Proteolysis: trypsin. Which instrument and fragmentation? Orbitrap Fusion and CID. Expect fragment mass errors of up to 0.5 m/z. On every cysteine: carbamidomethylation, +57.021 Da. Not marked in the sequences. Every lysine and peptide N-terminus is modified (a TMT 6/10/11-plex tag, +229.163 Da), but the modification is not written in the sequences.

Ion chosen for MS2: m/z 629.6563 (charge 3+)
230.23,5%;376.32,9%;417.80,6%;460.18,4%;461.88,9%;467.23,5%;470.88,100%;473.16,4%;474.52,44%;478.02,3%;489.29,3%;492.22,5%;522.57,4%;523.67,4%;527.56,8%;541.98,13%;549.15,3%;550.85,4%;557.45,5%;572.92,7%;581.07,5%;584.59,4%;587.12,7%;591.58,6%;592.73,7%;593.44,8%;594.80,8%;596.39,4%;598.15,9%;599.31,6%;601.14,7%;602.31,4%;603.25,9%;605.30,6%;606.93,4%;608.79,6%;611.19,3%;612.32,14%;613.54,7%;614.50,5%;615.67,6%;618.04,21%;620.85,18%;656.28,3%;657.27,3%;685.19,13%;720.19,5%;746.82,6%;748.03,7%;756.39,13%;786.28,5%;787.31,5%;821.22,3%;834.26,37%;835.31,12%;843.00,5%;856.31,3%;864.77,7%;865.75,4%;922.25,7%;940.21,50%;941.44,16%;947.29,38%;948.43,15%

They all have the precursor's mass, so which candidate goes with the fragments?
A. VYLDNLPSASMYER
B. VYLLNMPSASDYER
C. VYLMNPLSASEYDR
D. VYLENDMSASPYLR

A, VYLDNLPSASMYER. The counts of b and y ions that match are 14 for A, 3 for B, 5 for C and 2 for D.

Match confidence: confident
Assigned peaks:
467.23	y3
598.15	y4
685.19	y5
756.39	y6
940.21	y8
470.88	y8 2+
492.22	b2
605.30	b3
720.19	b4
834.26	b5
947.29	b6
835.31	b5 iso1
948.43	b6 iso1